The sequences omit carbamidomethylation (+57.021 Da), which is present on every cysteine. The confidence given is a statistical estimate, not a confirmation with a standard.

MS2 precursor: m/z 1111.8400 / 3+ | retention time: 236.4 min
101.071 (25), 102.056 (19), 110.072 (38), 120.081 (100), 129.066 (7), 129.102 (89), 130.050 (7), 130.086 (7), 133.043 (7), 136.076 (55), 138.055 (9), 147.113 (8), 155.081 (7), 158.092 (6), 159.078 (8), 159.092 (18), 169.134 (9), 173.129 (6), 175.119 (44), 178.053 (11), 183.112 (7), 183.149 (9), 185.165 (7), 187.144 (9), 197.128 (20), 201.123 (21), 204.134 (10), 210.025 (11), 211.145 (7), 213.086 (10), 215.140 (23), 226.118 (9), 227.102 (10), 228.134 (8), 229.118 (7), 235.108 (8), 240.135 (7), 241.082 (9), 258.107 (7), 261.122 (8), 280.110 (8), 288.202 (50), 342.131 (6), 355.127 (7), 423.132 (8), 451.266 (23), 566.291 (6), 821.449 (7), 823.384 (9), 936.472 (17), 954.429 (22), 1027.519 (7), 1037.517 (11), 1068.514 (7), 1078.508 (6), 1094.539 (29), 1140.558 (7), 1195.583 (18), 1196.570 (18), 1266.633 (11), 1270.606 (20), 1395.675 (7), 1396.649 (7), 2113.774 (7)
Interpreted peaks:
m/z 101.071: imm Q
m/z 102.056: imm E
m/z 120.081: imm F
m/z 133.043: imm C(cam)
m/z 136.076: imm Y
m/z 158.092: y1-NH3
m/z 159.078: b2
m/z 175.119: y1
m/z 288.202: y2
m/z 342.131: DPE internal
m/z 423.132: CFD internal
m/z 451.266: y3
m/z 566.291: y4
m/z 823.384: y6
m/z 936.472: y7
m/z 1037.517: y8
m/z 1094.539: y9
m/z 1195.583: y10
m/z 1266.633: y11
m/z 1395.675: y12
Putative IDs:
#1 GTDPEDVIRNAFACFDEEATGTIQEDYLR selected as M+1 | fairly high, 85%
Elemental formula: C142H214N38O53S; Calculated monoisotopic mass: 3331.4939 Da; Explained intensity: 46%; Cleavages seen: 12 of 28; Neutral mass: 3332.498 Da (M+1 peak); Order not fixed by the main ion series: G1-T2, D3-E17, Q24-E25

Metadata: Sample from Homo sapiens. Conditions of this sample: material: peripheral blood mononuclear cells; treatment: inflammatory stimulation plus dexamethasone; extract: cytoplasmic proteins. Fragmentation | HCD.